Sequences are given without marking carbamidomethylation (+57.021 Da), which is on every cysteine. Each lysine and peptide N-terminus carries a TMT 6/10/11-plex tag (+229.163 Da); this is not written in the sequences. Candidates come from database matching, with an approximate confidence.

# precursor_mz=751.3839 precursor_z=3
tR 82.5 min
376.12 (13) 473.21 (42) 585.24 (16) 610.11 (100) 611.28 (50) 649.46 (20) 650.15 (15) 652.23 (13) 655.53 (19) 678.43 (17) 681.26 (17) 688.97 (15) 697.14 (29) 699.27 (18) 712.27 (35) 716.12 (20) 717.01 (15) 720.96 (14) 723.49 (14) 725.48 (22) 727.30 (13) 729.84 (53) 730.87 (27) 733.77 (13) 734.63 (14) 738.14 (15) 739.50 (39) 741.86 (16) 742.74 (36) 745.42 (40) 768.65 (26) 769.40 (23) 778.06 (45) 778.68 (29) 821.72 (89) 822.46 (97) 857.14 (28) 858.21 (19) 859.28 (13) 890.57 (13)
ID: FSASEASFLEGEASPPLGAR (confidence 0.90)
Modifications: only the fixed ones; Formula: C97[13C]4H155N24[15N]O33; Precursor error: -1.1 ppm; Backbone bonds with an ion: 5 of 19; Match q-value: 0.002; Stretches of unproven order: F1-A6, S7-G11, P15-R20
Fragment assignments:
* 610.11 = y6
* 611.28 = y6 isotope
* 678.43 = b11²⁺
* 697.14 = y7
* 716.12 = y14²⁺
* 742.74 = b12²⁺
* 745.42 = p-H2O³⁺
* 769.40 = b13-H2O²⁺
* 778.06 = b13²⁺
* 821.72 = b14²⁺

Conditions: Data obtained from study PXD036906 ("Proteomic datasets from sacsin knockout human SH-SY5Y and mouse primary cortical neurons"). Sample origin: Mus musculus. Protein digestion was performed with trypsin. The technique used to fragment the peptides was CID. Expect fragment mass errors of up to 0.5 m/z.